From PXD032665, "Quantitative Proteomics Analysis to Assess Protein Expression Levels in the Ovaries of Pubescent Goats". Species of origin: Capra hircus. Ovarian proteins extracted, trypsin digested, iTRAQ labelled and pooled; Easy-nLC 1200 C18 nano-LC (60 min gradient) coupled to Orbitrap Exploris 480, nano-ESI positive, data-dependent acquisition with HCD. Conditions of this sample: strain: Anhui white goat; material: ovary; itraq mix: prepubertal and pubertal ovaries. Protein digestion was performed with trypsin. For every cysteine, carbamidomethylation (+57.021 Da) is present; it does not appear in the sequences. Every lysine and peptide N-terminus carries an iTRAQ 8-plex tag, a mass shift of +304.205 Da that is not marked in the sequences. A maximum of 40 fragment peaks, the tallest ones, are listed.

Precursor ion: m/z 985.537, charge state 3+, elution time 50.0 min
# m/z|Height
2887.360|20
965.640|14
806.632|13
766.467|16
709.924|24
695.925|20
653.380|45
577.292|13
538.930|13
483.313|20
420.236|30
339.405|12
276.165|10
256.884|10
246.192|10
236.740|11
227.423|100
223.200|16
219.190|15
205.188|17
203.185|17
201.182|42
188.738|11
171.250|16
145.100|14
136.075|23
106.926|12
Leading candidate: DLKPENLLYYSLDEDSK
ID confidence: fairly high, 90%
Alternative assignments: none
Formula: C112[13C]21H212N29[15N]3O42 | Monoisotopic mass: 2953.6052 Da | Intensity explained: 31% | Cleavages seen: 5 of 16 | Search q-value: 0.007 | Protein's organism: Capra hircus | Measured neutral mass: 2953.589 Da | Order not fixed by the main ion series: L2-K3, P4-L7, Y9-E14, D15-K17
Matched peaks: {"136.075": "Imm-Y", "420.236": "b1", "483.313": "b3 2+", "653.380": "y3", "709.924": "b7 2+", "766.467": "b8 2+", "965.640": "b3"}